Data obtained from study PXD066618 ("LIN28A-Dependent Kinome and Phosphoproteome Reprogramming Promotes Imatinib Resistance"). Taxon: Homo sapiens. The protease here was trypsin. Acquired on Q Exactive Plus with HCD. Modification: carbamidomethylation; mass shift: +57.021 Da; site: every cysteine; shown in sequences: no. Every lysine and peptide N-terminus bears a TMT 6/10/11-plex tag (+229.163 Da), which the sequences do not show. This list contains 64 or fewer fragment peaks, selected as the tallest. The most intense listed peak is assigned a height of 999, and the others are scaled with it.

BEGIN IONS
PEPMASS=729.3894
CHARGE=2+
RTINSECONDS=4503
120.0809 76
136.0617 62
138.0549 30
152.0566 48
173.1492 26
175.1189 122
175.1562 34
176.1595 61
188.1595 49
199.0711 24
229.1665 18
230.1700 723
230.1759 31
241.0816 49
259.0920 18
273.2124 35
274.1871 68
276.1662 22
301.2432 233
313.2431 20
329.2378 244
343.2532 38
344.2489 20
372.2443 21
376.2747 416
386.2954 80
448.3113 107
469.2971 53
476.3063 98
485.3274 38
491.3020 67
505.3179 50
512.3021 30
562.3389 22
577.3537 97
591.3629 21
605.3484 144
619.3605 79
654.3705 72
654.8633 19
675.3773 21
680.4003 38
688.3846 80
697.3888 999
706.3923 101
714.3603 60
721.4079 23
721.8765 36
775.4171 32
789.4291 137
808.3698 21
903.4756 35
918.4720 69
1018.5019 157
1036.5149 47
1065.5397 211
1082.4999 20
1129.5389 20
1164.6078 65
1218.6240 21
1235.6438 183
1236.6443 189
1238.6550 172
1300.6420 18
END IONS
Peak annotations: [(697.3888, "precursor-CH4SO++"), (230.1700, "intact tag"), (376.2747, "y1+"), (329.2378, "b1+"), (301.2432, "a1+"), (1065.5397, "y7-CH4SO+"), (1018.5019, "b7-CH4SO+"), (605.3484, "b3+"), (789.4291, "y5-CH4SO+"), (448.3113, "a2+"), (706.3923, "y4+"), (476.3063, "b2+"), (577.3537, "a3+"), (688.3846, "y4-H2O+"), (619.3605, "y3+"), (120.0809, "immonium F"), (918.4720, "y6-CH4SO+"), (491.3020, "y2+"), (903.4756, "b6-CH4SO+"), (775.4171, "b5-CH4SO+"), (1129.5389, "y7+"), (1082.4999, "b7+")]
Ranking:
  VFEM(ox)SQDK, 99%
Modifications: oxidation on M4; Calculated mass: 1456.7638 Da; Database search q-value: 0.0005; Source protein: DNA replication licensing factor MCM6 (MCM6, Q14566); Position in protein: 337-344; Taxon: Homo sapiens; Neutral mass: 1456.764 Da; Order not fixed by the main ion series: none